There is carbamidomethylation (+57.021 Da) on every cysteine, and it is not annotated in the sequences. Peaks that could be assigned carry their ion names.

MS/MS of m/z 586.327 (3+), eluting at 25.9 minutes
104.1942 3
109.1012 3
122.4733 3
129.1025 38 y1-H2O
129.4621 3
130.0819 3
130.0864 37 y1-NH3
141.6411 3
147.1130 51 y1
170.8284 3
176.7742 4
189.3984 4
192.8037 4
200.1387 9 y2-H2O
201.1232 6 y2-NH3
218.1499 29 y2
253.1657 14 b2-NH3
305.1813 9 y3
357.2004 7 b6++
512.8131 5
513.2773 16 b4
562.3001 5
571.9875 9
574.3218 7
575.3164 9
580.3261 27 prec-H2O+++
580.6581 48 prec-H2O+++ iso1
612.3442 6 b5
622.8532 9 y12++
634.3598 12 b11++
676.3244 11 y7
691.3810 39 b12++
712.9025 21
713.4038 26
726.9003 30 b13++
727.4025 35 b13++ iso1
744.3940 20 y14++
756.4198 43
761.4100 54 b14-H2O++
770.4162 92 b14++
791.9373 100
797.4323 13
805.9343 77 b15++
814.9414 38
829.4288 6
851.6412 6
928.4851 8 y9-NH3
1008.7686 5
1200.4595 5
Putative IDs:
1. LRNEVTVLRGENASAK: firm, 99%
Modifications: none
Calculated monoisotopic mass: 1755.9591 Da
Backbone bonds with an ion: 10 of 15
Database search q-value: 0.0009
Protein: CAP-Gly domain-containing linker protein 1 (CLIP1, P30622)
Protein positions: 1252-1267
Stretches of unproven order: L1-R2, N3-E4, V7-R9, G10-E11

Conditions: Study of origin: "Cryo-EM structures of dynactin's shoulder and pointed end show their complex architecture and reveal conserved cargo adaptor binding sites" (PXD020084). Sample species: Homo sapiens. Sample details: run type: fraction series; material: purified dynactin complex from brain; treatment: BS3 crosslinking; dose: 1.5 mM BS3; time: 2 hours crosslinking at 4 °C; extract: strong cation exchange crosslink enrichment; fraction: SCX fractions 22-23. For digestion, trypsin was used. Measurements were performed with Orbitrap Fusion Lumos as the instrument.